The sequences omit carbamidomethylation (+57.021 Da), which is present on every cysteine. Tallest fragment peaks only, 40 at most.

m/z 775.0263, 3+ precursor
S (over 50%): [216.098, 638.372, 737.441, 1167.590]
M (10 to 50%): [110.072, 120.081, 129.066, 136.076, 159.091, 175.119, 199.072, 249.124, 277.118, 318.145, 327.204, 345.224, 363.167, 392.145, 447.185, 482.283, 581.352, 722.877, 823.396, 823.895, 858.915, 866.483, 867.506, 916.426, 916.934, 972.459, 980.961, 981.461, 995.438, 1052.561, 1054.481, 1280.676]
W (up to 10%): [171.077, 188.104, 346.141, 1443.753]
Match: TNFEDASDYLDWEVGVHGIR (prob. 0.99)
Precursor mass error: +0.8 ppm; Intensity explained: 86%; Measured neutral mass: 2322.057 Da; Order not fixed by the main ion series: T1-N2, S7-Y9, G18-I19
Matched peaks:
* 175.119 = y1
* 345.224 = y3
* 482.283 = y4
* 581.352 = y5
* 638.372 = y6
* 737.441 = y7
* 866.483 = y8
* 1052.561 = y9
* 1167.590 = y10
* 1280.676 = y11
* 823.396 = y14++
* 858.915 = y15++
* 916.426 = y16++
* 980.961 = y17++
* 1054.481 = y18++
* 216.098 = b2
* 363.167 = b3
* 199.072 = b2-NH3
* 346.141 = b3-NH3
* 188.104 = a2
* 249.124 = internal-FE-CO
* 277.118 = internal-FE
* 392.145 = internal-FED
* 110.072 = immonium H
* 120.081 = immonium F
* 136.076 = immonium Y
* 159.091 = immonium W
* 823.895 = y14++ 13C
* 916.934 = y16++ 13C
* 981.461 = y17++ 13C

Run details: The sample derives from Homo sapiens. Fragmentation used: HCD.